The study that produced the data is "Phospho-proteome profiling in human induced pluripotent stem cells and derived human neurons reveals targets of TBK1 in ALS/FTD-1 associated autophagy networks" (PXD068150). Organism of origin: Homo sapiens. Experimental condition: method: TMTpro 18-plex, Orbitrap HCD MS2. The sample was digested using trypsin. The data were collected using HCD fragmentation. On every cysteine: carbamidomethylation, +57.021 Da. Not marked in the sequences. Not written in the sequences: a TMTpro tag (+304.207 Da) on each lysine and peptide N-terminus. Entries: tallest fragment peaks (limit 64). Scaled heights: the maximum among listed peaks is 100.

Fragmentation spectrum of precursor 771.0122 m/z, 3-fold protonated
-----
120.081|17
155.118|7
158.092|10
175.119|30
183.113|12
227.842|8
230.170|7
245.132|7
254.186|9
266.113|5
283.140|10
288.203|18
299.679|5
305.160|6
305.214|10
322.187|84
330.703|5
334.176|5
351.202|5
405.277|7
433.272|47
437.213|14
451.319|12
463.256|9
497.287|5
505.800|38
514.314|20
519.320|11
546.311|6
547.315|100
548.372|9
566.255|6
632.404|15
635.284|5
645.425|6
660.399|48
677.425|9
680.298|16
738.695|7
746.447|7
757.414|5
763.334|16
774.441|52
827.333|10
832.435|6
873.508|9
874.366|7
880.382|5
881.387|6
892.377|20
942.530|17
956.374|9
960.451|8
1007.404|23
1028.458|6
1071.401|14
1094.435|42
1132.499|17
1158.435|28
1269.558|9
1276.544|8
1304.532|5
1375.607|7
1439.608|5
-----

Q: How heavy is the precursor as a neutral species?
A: First m/z − 1.00728, then × 3: 2310.015 Da.

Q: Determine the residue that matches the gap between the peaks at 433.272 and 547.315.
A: Between the peaks lies a gap of 114.043, matching asparagine (N), for which the residue mass is 114.043.

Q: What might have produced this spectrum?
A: QNLNVS(ph)LSDEM(ox)NEDFR - 0.98

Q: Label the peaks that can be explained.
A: 120.081: F immonium | 158.092: y1-NH3 | 175.119: y1 | 305.160: y2-NH3 | 305.214: cleaved tag | 322.187: y2 | 405.277: a1 | 433.272: b1 | 437.213: y3 | 519.320: a2 | 547.315: b2 | 566.255: y4 | 632.404: a3 | 660.399: b3 | 680.298: y5 | 746.447: a4 | 757.414: b4-NH3 | 763.334: y6-CH4SO | 774.441: b4 | 827.333: y6 | 873.508: b5 | 892.377: y7-CH4SO | 942.530: b6-H3PO4 | 956.374: y7 | 1007.404: y8-CH4SO | 1071.401: y8 | 1094.435: y9-CH4SO | 1158.435: y9 | 1439.608: y12-H3PO4